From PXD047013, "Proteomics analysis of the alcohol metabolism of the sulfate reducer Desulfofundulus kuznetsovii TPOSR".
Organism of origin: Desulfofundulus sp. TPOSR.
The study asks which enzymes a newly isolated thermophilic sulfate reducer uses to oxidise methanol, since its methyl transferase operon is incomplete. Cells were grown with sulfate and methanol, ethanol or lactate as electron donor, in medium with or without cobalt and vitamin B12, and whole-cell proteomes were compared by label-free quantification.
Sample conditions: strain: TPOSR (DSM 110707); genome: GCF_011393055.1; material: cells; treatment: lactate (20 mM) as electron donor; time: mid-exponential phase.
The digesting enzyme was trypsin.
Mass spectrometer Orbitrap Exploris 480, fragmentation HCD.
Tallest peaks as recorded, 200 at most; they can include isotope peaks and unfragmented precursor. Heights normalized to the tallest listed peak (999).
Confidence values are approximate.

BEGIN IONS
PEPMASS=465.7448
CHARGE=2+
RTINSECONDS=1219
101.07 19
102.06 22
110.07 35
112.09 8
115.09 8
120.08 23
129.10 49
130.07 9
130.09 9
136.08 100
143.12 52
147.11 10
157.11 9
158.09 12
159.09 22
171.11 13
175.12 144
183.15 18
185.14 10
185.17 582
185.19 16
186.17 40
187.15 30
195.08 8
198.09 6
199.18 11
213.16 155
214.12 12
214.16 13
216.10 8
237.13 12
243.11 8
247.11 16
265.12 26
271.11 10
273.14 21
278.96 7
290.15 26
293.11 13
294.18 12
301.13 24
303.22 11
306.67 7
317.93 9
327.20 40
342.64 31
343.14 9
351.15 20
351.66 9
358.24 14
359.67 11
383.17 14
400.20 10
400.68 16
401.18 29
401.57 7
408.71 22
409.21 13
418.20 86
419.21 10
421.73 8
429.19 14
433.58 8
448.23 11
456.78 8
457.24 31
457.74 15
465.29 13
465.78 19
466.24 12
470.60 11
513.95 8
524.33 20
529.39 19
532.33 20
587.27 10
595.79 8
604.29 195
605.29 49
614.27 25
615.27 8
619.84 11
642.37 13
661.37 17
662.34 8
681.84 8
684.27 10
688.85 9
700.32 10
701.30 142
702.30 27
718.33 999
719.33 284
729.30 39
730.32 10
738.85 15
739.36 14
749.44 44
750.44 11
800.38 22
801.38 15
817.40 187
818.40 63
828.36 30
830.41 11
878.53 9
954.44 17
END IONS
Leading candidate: LVNWQDR
Certainty: 99%
PTMs: none
Molecular formula: C41H63N13O12
Matched intensity: 74%
From protein: Beta-ketoacyl-[acyl-carrier-protein] synthase III (fabH, A0A1M6ELZ2)
Position in protein: 150-156
Residues whose order the peaks leave open: none
Interpreted peaks:
101.07	imm. Q
112.09	imm. R-NH3
157.11	y1-H2O
158.09	y1-NH3
159.09	imm. W
175.12	y1
185.17	a2
186.17	a2 isotope
213.16	b2
214.12	VN internal
214.16	b2 isotope
273.14	NW-CO internal
290.15	y2
301.13	NW internal
327.20	b3
351.15	y5-NH3²⁺
351.66	y5-NH3²⁺ isotope
359.67	y5²⁺
400.20	y3-H2O
401.18	y3-NH3
409.21	y6²⁺
418.20	y3
419.21	y3 isotope
429.19	NWQ internal
457.24	precursor-NH3²⁺
457.74	precursor-NH3²⁺ isotope
604.29	y4
605.29	y4 isotope
700.32	y5-H2O
701.30	y5-NH3
702.30	y5-NH3 isotope
718.33	y5
719.33	y5 isotope
800.38	y6-NH3
801.38	y6-NH3 isotope
817.40	y6
818.40	y6 isotope